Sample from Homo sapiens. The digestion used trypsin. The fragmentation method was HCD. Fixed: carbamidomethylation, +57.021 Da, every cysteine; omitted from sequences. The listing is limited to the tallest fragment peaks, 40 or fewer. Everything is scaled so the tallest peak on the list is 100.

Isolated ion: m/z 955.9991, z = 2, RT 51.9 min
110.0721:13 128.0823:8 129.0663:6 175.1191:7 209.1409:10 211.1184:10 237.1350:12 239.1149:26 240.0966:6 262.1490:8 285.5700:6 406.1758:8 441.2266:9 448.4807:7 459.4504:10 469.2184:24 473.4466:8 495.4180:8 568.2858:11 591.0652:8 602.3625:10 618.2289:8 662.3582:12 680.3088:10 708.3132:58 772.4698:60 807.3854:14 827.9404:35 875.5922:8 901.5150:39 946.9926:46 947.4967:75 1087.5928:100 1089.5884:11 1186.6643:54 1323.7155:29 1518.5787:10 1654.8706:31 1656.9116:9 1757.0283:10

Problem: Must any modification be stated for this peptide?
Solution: No.

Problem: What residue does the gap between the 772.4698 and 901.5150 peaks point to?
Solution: The gap comes to 129.0452. The residue that fits is glutamate (E), residue mass 129.0426.

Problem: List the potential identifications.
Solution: {"QQPSFHVWEGLNLISR": "secure"}

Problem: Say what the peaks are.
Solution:
imm H	110.0721
y1	175.1191
internal HV-CO	209.1409
internal HV	237.1350
b2-H2O	239.1149
b2-NH3	240.0966
y2	262.1490
internal PSFH	469.2184
internal PSFHV	568.2858
y5	602.3625
y11^2	662.3582
b6-NH3	708.3132
y7	772.4698
b7-NH3	807.3854
y14^2	827.9404
y8	901.5150
prec-H2O^2	946.9926
prec-NH3^2	947.4967
y9	1087.5928
y10	1186.6643
y11	1323.7155
y14	1654.8706

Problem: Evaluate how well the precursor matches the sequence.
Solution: With a calculated m/z of 955.9972, the error comes to +2.0 ppm.